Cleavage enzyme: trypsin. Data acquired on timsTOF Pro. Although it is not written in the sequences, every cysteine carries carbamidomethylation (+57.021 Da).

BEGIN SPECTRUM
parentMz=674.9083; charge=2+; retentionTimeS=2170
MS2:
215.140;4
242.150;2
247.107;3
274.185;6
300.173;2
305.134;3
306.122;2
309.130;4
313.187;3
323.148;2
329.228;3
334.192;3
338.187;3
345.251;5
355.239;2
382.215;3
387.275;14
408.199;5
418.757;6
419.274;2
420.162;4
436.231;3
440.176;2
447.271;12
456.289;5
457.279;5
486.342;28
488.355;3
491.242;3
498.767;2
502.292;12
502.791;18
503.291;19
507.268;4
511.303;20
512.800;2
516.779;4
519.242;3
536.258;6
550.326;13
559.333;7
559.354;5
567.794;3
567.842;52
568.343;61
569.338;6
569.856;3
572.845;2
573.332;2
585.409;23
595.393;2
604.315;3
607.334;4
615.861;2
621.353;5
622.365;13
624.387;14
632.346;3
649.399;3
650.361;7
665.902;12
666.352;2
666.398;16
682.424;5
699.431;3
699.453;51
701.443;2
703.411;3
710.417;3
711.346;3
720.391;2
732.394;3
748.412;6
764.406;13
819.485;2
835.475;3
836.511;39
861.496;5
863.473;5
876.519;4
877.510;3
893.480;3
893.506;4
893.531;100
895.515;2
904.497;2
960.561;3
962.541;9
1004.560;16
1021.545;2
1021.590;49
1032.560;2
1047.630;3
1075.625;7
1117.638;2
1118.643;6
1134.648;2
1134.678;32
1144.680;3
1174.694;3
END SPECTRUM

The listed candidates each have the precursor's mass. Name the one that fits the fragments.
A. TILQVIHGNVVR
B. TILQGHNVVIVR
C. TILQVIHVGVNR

Option B: TILQGHNVVIVR.

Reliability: 99%
Identified fragments:
y(8) 893.531
y(10)^2 iso1 568.343
y(10)^2 567.842
y(6) 699.453
y(9) 1021.590
y(7) 836.511
y(10) 1134.678
y(4) 486.342
y(5) 585.409
y(9)^2 511.303
y(9)-NH3^2 iso1 503.291
y(9)-NH3^2 502.791
y(9)-NH3 1004.560
precursor-NH3^2 666.398
y(11)^2 624.387
y(3) 387.275
b(7) 764.406
a(6) 622.365
y(8)^2 447.271
precursor-H2O^2 665.902
b(9) 962.541
b(6) 650.361
b(10) 1075.625
y(10)-NH3^2 559.333
y(2) 274.185
y(7)^2 418.757
y(6)-NH3 682.424
b(4) 456.289
b(8) 863.473
internal GHNV 408.199
internal GHN 309.130
y(8)-NH3 876.519
b(2) 215.140
b(6)-H2O 632.346
a(8) 835.475
internal LQGH 436.231
internal NVV 313.187
a(10) 1047.630
b(11) 1174.694
internal QGH 323.148
y(7)-NH3 819.485
y(11)-NH3^2 615.861
y(10)-NH3 1117.638
internal LQ 242.150